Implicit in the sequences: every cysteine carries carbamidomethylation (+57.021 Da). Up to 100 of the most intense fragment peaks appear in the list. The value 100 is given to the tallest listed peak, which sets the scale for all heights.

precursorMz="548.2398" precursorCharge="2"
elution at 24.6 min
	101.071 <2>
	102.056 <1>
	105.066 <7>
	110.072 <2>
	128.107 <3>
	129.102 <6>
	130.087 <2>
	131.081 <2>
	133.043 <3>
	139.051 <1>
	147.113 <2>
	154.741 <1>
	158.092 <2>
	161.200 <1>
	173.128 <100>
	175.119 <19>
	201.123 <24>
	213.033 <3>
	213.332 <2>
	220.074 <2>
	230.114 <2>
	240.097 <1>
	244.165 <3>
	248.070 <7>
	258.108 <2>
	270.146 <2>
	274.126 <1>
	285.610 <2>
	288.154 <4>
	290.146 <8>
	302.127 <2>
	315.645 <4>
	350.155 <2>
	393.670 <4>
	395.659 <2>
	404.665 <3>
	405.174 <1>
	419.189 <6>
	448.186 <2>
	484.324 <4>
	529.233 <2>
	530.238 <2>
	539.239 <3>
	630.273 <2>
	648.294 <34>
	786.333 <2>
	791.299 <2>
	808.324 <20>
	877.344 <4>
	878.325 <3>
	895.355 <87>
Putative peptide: SLSCTQEDR
Match probability: 0.99
Also possible: -
Elemental formula: C41H70N14O19S | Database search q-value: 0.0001 | From protein: Sodium/hydrogen exchanger 7 (Slc9a7, Q8BLV3) | Position in protein: 129-137 | Protein's organism: Mus musculus | Residues the ladder does not order: S1-L2
Matched peaks: imm Q (101.071), imm E (102.056), imm C(cam) (133.043), y1-NH3 (158.092), a2 (173.128), y1 (175.119), b2 (201.123), int SC-CO (220.074), int TQ (230.114), int QE-H2O (240.097), int SC (248.070), int QE (258.108), b3-H2O (270.146), y4++ (274.126), b3 (288.154), y2 (290.146), y5-H2O++ (315.645), y6-H2O++ (395.659), y6++ (404.665), y3 (419.189), b4 (448.186), y4-H2O (529.233), precursor-H2O++ (539.239), y5 (648.294), y6-NH3 (791.299), y6 (808.324), y7-H2O (877.344), y7-NH3 (878.325), y7 (895.355)

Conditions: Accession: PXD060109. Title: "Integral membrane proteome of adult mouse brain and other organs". organism=Mus musculus. Recorded for this sample: genotype: wild type; material: spleen; extract: integral membrane fraction (carbonate-extracted); time: adult. The peptides come from proteins digested with trypsin.